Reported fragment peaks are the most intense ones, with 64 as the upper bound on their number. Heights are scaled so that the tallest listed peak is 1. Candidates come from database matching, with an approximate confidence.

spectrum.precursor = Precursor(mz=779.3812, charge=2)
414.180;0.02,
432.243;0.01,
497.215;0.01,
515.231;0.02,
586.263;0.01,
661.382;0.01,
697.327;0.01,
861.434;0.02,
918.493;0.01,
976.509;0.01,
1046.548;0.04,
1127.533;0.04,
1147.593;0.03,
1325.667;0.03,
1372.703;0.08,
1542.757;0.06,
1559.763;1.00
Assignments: 432.243 = y4+ | 861.434 = y7+ | 1127.533 = y9+ | 1325.667 = y11+ | 697.327 = b6+
Candidate: TMVVHEK[+58.0055]QDDLGK, probability 40%
Precursor neutral mass: 1556.748 Da

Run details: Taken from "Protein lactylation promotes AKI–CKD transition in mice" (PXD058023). Species sampled: Mus musculus. Sample conditions: material: kidney. The digesting enzyme was trypsin. MS/MS acquired on timsTOF Pro. Processing: isotope clusters collapsed and converted to charge 1; other peaks left as measured.